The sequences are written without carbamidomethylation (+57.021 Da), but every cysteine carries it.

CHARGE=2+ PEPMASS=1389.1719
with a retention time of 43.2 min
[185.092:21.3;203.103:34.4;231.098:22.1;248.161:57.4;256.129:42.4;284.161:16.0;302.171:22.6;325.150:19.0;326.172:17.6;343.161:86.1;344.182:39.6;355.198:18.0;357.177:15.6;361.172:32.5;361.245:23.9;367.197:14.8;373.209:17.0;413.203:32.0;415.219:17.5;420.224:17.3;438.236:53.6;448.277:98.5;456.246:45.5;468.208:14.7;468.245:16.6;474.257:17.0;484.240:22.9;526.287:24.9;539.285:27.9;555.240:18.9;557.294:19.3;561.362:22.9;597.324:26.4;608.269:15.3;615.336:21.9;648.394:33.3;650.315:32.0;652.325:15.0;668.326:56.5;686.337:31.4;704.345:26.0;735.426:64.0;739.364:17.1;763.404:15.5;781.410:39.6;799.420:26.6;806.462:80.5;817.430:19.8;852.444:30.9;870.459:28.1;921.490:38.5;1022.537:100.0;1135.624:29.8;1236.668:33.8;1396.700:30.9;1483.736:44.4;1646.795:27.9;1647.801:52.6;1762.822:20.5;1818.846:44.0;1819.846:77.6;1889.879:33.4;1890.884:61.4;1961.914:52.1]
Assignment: TTASITELAAGDYSCTITDASSLSITK
Estimated probability: 0.99
Error: -1.1 ppm
Matched intensity: 71%
Organism: Flavobacterium johnsoniae
Residues whose order the peaks leave open: A3-S4, T6-E7, G11-D12, T26-K27
Matched peaks: 185.092 b2-H2O, 203.103 b2, 231.098 TE internal, 248.161 y2, 256.129 b3-H2O, 284.161 SIT-H2O internal, 302.171 SIT internal, 326.172 ITE-H2O internal, 343.161 b4-H2O, 344.182 ITE internal, 361.172 b4, 361.245 y3, 373.209 TASI internal, 415.219 TELA internal, 448.277 y4, 456.246 b5-H2O, 474.257 b5, 557.294 b6-H2O, 561.362 y5, 648.394 y6, 686.337 b7-H2O, 704.345 b7, 735.426 y7, 799.420 b8-H2O, 806.462 y8, 817.430 b8, 870.459 b9-H2O, 921.490 y9, 1022.537 y10, 1135.624 y11, 1236.668 y12, 1396.700 y13, 1483.736 y14, 1646.795 y15, 1647.801 y15+i, 1818.846 y17, 1819.846 y17+i, 1889.879 y18, 1890.884 y18+i

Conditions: The sample comes from Flavobacterium johnsoniae UW101. Experimental condition: strain: UW101; extract: SDS-PAGE gel bands, trypsin digest. Digestion enzyme: trypsin. Run on Orbitrap Fusion Lumos.